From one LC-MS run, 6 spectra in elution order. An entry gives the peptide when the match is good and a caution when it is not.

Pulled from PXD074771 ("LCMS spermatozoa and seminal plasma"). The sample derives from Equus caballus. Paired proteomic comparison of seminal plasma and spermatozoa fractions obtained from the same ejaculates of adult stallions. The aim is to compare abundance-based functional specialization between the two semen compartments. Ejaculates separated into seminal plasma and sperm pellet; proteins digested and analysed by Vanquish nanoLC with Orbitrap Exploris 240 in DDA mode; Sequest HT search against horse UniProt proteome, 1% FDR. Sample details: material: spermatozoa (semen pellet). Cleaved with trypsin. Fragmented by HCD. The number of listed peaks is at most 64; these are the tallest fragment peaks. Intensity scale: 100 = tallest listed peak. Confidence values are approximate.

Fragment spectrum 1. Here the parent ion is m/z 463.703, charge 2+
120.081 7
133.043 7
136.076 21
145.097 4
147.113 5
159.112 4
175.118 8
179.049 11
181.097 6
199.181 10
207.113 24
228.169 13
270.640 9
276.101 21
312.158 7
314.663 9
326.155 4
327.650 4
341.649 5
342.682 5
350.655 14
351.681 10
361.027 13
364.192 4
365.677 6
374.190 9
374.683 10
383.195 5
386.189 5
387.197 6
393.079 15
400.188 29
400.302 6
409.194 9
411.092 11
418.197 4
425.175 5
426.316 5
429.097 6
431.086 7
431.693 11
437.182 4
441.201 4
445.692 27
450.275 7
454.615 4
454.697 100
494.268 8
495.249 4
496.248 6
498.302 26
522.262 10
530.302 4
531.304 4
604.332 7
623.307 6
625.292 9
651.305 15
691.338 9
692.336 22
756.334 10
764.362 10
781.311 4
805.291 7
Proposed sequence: IIRDEPC[+57.0215] + an aluminium ion in place of three protons (+23.958 Da) (site open)
Probability correct: 0.80
Peak labels: 133.04 is immonium C(cam) | 179.05 is y(1)+ | 199.18 is a(2)+ | 276.10 is y(2)+ | 326.16 is b(5)++ | 365.68 is b(6)-H2O++ | 374.68 is b(6)++ | 411.09 is y(3)-H2O+ | 429.10 is y(3)+ | 454.70 is precursor-H2O++ | 498.30 is b(4)+ | 623.31 is a(5)+ | 651.31 is b(5)+

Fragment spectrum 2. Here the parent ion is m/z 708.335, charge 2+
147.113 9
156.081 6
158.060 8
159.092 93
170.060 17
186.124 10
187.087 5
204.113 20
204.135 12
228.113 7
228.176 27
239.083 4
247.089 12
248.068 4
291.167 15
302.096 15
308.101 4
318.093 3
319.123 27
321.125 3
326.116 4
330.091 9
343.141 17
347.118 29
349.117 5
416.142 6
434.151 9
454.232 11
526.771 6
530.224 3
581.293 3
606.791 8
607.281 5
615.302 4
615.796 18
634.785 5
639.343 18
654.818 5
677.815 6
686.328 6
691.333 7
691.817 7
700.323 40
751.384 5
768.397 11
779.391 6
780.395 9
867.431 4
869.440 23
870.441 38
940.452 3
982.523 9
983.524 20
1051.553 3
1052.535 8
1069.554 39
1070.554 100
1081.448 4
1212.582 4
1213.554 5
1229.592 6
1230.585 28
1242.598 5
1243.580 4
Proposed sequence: WC[+57.0215]SLTEK[+57.0215]YSGK
Probability correct: 0.75
Peak labels: 147.11 is y(1)+ | 159.09 is immonium W | 186.12 is y(2)-H2O+ | 204.14 is y(2)+ | 291.17 is y(3)+ | 319.12 is a(2)+ | 347.12 is b(2)+ | 416.14 is b(3)-H2O+ | 434.15 is b(3)+ | 454.23 is y(4)+ | 526.77 is y(9)-NH3++ | 606.79 is y(10)-NH3++ | 615.30 is y(10)++ | 639.34 is y(5)+ | 768.40 is y(6)+ | 869.44 is y(7)+ | 982.52 is y(8)+ | 1051.55 is y(9)-H2O+ | 1052.54 is y(9)-NH3+ | 1069.55 is y(9)+ | 1229.59 is y(10)+

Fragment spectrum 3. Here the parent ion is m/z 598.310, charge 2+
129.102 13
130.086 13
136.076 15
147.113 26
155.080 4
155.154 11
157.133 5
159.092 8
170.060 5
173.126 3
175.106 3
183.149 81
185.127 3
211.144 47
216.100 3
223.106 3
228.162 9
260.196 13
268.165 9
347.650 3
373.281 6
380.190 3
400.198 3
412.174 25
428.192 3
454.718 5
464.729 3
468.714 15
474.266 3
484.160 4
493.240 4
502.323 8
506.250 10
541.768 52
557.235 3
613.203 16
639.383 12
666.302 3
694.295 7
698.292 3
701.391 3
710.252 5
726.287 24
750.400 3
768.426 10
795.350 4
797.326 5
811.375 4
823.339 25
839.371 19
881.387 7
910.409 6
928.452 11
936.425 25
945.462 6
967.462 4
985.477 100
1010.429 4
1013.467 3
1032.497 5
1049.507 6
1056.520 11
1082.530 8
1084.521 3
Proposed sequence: no peptide assigned

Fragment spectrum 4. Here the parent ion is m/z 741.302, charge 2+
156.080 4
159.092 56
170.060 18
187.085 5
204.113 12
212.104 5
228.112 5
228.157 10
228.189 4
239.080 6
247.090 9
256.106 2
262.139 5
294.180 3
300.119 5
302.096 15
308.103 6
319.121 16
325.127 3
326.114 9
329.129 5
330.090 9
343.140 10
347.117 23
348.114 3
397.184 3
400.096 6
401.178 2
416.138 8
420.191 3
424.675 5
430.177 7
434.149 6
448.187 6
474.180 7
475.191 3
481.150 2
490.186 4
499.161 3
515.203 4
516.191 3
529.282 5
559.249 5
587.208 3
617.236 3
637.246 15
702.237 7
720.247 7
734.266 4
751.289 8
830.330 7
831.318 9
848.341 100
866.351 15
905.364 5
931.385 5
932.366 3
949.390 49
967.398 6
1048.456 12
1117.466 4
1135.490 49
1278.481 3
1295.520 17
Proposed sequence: WC[+57.0215]SVTPNYD[-18.0106]DDK
Probability correct: 0.45
Next best: WC[+57.0215]SVTPNYDD[-18.0106]DK (confidence 0.45)
Same sequence; the site is what is uncertain.
Organism: Equus caballus
Peak labels (best match): 159.09 is immonium W | 212.10 is internal PN | 262.14 is y(2)+ | 319.12 is a(2)+ | 347.12 is b(2)+ | 416.14 is b(3)-H2O+ | 424.68 is y(7)++ | 434.15 is b(3)+ | 448.19 is internal C[+57.0215]SVT | 474.18 is y(4)+ | 515.20 is b(4)-H2O+ | 559.25 is y(10)-H2O++ | 587.21 is internal PNYD[-18.0106]D | 637.25 is y(5)+ | 702.24 is internal PNYD[-18.0106]DD | 734.27 is y(6)-NH3+ | 751.29 is y(6)+ | 830.33 is y(7)-H2O+ | 831.32 is y(7)-NH3+ | 848.34 is y(7)+ | 931.39 is y(8)-H2O+ | 932.37 is y(8)-NH3+ | 949.39 is y(8)+ | 1048.46 is y(9)+ | 1135.49 is y(10)+ | 1295.52 is y(11)+

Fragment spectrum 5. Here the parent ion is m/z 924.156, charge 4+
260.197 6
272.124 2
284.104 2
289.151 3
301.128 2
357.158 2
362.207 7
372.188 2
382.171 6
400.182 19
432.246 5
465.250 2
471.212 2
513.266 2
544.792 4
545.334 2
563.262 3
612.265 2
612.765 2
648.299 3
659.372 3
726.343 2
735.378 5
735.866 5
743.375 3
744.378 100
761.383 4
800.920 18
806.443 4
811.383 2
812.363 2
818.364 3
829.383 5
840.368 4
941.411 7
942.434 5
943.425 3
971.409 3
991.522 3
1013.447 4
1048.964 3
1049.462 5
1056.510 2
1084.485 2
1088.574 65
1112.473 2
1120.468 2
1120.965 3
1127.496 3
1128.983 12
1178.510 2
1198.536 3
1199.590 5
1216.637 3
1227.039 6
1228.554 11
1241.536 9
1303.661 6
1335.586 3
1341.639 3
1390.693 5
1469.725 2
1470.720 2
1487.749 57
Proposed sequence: DVLHC[+57.0215]TNTWNPVC[+57.0215]ATD[-18.0106]DITYHNIC[+57.0215]TFC[+57.0215]QQK
Probability correct: 0.25
Next best: DVLHC[+57.0215]TNTWNPVC[+57.0215]ATDD[-18.0106]ITYHNIC[+57.0215]TFC[+57.0215]QQK (confidence 0.25); DVLHC[+57.0215]TNTWNPVC[+57.0215]ATDDIT[-18.0106]YHNIC[+57.0215]TFC[+57.0215]QQK (confidence 0.20); DVLHC[+57.0215]TNTWNPVC[+57.0215]AT[-18.0106]DDITYHNIC[+57.0215]TFC[+57.0215]QQK (confidence 0.20)
Same sequence; the site is what is uncertain.
Organism: Equus caballus
Peak labels (best match): 465.25 is b(4)+ | 471.21 is b(8)++ | 563.26 is y(4)+ | 612.27 is b(10)-H2O++ | 612.77 is b(10)-NH3++ | 811.38 is y(6)+ | 818.36 is y(20)+++ | 840.37 is b(7)+ | 941.41 is b(8)+ | 971.41 is y(7)+ | 1013.45 is y(16)++ | 1048.96 is y(17)++ | 1049.46 is y(17)++ isotope | 1084.49 is y(8)+ | 1120.47 is y(18)-NH3++ | 1120.97 is y(18)-NH3++ isotope | 1127.50 is b(9)+ | 1128.98 is y(18)++ | 1178.51 is y(19)++ | 1198.54 is y(9)+ | 1227.04 is y(20)++ | 1241.54 is b(10)+ | 1335.59 is y(10)+

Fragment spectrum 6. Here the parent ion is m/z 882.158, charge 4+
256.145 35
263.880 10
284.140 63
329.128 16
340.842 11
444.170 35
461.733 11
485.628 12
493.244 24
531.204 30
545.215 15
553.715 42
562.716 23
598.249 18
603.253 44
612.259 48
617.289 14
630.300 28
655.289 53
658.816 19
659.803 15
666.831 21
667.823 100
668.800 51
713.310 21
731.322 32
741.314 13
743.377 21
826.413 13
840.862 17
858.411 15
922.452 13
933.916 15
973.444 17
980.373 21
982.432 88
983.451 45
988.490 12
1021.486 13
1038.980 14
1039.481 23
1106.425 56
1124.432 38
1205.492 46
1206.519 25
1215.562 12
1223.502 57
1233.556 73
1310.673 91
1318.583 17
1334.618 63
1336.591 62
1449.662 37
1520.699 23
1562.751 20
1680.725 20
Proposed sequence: TYHTC[+57.0215]TTDGSVLLIPWC[+57.0215]SVTPDYDLHGAW[+31.9898]K
Probability correct: 0.85
Organism: Equus caballus
Peak labels: 256.15 is internal PW-CO | 284.14 is internal PW | 444.17 is internal PWC[+57.0215] | 493.24 is y(4)+ | 531.20 is internal PWC[+57.0215]S | 553.72 is b(10)-H2O++ | 562.72 is b(10)++ | 603.25 is b(11)-H2O++ | 612.26 is b(11)++ | 617.29 is y(10)++ | 630.30 is y(5)+ | 655.29 is y(16)+++ | 659.80 is b(12)-H2O++ | 668.80 is b(12)++ | 731.32 is internal PWC[+57.0215]SVT | 743.38 is y(6)+ | 840.86 is y(14)++ | 858.41 is y(7)+ | 933.92 is y(15)++ | 973.44 is y(16)-H2O++ | 980.37 is b(8)+ | 982.43 is y(16)++ | 1021.49 is y(8)+ | 1038.98 is y(17)++ | 1039.48 is y(17)++ isotope | 1106.43 is b(10)-H2O+ | 1124.43 is b(10)+ | 1205.49 is b(11)-H2O+ | 1215.56 is y(10)-H2O+ | 1223.50 is b(11)+ | 1233.56 is y(10)+ | 1318.58 is b(12)-H2O+ | 1334.62 is y(11)+ | 1336.59 is b(12)+ | 1449.66 is b(13)+ | 1520.70 is y(13)+ | 1562.75 is b(14)+ | 1680.73 is y(14)+